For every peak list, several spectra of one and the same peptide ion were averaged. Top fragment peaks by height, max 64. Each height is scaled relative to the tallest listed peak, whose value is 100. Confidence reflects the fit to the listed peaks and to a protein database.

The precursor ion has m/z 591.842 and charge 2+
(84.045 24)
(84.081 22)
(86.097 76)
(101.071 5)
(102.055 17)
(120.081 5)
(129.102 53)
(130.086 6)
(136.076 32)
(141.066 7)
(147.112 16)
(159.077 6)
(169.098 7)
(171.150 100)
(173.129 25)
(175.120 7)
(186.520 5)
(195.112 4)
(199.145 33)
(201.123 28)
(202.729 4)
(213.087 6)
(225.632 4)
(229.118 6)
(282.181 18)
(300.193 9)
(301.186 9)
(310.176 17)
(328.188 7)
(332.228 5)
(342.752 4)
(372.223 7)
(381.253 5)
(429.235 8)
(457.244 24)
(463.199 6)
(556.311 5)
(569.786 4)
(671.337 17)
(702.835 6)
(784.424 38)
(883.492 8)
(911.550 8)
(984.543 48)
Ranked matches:
  VVTVIDVFYK	99%
Elemental formula: C58H91N11O15 | Intensity explained: 81% | Cleavages seen: 8 of 9 | Species: Homo sapiens
Peak labels: 84.08 [imm. K-17]; 86.10 [imm. L/I]; 120.08 [imm. F]; 129.10 [y1-18]; 130.09 [y1-17]; 136.08 [imm. Y]; 147.11 [y1]; 171.15 [a2]; 173.13 [internal-VT-28]; 199.15 [b2]; 201.12 [internal-VT]; 229.12 [internal-ID]; 282.18 [b3-18]; 300.19 [b3]; 310.18 [y2]; 328.19 [internal-VID]; 381.25 [b4-18]; 429.24 [internal-TVID]; 457.24 [y3]; 556.31 [y4]; 671.34 [y5]; 784.42 [y6]; 883.49 [y7]; 984.54 [y8]

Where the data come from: The sample comes from Homo sapiens. How were the ions fragmented? By HCD.